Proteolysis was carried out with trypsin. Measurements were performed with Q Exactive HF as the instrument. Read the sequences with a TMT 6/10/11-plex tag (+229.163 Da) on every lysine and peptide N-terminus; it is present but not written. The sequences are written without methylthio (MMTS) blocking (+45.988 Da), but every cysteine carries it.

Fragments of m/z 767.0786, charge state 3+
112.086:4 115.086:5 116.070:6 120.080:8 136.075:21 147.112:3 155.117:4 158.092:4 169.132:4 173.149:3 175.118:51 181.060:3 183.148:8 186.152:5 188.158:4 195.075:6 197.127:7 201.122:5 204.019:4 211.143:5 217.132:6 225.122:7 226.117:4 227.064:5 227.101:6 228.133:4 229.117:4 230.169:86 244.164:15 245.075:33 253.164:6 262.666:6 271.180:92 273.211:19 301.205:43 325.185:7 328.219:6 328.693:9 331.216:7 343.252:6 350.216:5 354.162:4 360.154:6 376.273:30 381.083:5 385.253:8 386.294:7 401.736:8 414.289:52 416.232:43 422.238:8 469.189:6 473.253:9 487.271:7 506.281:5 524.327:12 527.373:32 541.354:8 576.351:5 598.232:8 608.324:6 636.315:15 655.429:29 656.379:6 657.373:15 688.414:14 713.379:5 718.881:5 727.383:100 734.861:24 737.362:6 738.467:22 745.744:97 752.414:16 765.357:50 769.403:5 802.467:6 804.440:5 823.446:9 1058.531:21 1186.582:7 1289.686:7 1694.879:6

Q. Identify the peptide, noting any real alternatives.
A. ALLQM[Oxidation]VEVAGAAEDDPLRR (prob. 99%)

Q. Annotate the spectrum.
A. 175.12 -> y1, 331.22 -> y2, 541.35 -> y4, 271.18 -> y4^2+, 656.38 -> y5, 328.69 -> y5^2+, 301.21 -> b1, 414.29 -> b2, 527.37 -> b3, 655.43 -> b4, 802.47 -> b5, 158.09 -> y1-NH3, 524.33 -> y4-NH3, 262.67 -> y4-NH3^2+, 738.47 -> b5-CH4SO, 1694.88 -> b15-CH4SO, 273.21 -> a1, 386.29 -> a2, 745.74 -> prec-CH4SO^3+, 228.13 -> internal VAG, 112.09 -> imm(R-NH3), 230.17 -> intact tag

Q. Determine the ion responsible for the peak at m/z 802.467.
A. The signal at m/z 802.467 is annotated b5: the first 5 residues (ALLQM), charge 1+.

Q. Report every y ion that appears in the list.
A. y1, y2, y4 and y5.